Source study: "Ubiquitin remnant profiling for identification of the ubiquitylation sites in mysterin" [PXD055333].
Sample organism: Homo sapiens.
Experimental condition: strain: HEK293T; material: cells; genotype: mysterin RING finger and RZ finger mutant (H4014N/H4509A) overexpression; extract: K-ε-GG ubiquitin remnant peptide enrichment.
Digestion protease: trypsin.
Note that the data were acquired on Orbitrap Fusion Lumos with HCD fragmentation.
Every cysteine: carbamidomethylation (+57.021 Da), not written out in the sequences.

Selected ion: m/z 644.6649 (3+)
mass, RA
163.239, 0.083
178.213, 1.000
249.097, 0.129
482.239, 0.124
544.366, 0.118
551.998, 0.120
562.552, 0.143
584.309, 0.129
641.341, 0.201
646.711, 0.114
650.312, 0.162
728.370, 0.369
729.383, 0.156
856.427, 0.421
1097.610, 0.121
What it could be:
#1 QHQQQK[+114.0429]ALQSGPPQSR (prob. 0.90)
Modified residues: a diglycine remnant of ubiquitin on K6
Mass error: +0.4 ppm
Cleavages seen: 6 of 15
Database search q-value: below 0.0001
From protein: Insulin-like growth factor 2 mRNA-binding protein 3 (IGF2BP3, O00425)
Residues: 562-577
Neutral mass: 1930.973 Da
Order not fixed by the main ion series: Q1-Q5, K6-A7, P12-R16
Annotation: [(249.10, "b2-NH3"), (482.24, "b7++"), (584.31, "y5"), (641.34, "y6"), (650.31, "b5"), (728.37, "y7"), (856.43, "y8")]